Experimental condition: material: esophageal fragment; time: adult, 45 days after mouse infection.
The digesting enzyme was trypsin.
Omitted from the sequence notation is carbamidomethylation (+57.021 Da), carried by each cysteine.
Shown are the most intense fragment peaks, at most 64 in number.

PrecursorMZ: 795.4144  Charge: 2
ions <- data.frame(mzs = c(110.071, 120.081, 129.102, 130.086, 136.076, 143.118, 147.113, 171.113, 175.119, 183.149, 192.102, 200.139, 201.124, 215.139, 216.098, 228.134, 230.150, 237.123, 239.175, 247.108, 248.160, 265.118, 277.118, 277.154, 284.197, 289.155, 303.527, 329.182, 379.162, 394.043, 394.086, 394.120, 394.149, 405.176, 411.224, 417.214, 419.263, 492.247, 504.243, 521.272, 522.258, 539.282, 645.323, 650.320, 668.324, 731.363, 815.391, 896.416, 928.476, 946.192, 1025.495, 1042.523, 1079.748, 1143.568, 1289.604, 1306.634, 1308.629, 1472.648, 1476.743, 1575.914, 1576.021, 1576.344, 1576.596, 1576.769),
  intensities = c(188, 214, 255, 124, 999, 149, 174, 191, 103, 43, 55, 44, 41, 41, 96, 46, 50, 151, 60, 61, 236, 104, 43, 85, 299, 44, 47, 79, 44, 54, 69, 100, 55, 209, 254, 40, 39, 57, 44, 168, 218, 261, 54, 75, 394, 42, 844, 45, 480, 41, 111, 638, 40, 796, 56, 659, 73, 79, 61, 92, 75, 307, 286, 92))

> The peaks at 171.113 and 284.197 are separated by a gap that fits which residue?
The match is leucine or isoleucine (L/I): gap 113.084, residue mass 113.084.

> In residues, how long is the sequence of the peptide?
13 residues in total.

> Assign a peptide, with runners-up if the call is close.
- LGIYTNLFEQYTK, secure, 99%

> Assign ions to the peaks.
y1 +K at 147.113; y2 +T at 248.160; y3 +Y at 411.224; y4 +Q at 539.282; y5 +E at 668.324; y6 +F at 815.391; y7 +L at 928.476; y8 +N at 1042.523; y9 +T at 1143.568; y10 +Y at 1306.634; y12 +GI at 1476.743; b2 +LG at 171.113; b3 +I at 284.197; y1-18 at 129.102; y1-17 at 130.086; y2-18 at 230.150; y4-18 at 521.272; y4-17 at 522.258; y5-18 at 650.320; y8-17 at 1025.495; y10-17 at 1289.604; b6-17 at 645.323; a2 at 143.118; int(NL-28) at 200.139; int(TN) at 216.098; int(NL) at 228.134; int(YT-28) at 237.123; int(YT-18) at 247.108; int(YT) at 265.118; int(FE) at 277.118; int(IY) at 277.154; int(TNL) at 329.182; int(YTN) at 379.162; int(FEQ) at 405.176; int(IYTN) at 492.247; int(NLFE) at 504.243; imm F at 120.081; imm Y at 136.076

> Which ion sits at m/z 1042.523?
For m/z 1042.523, the assignment is y8: the last 8 residues (NLFEQYTK), charge 1+.

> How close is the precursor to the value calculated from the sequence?
Theory gives m/z 795.4141; the error is then +0.3 ppm.

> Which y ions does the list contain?
y1, y2, y3, y4, y5, y6, y7, y8, y9, y10 and y12.

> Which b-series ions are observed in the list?
b2 and b3.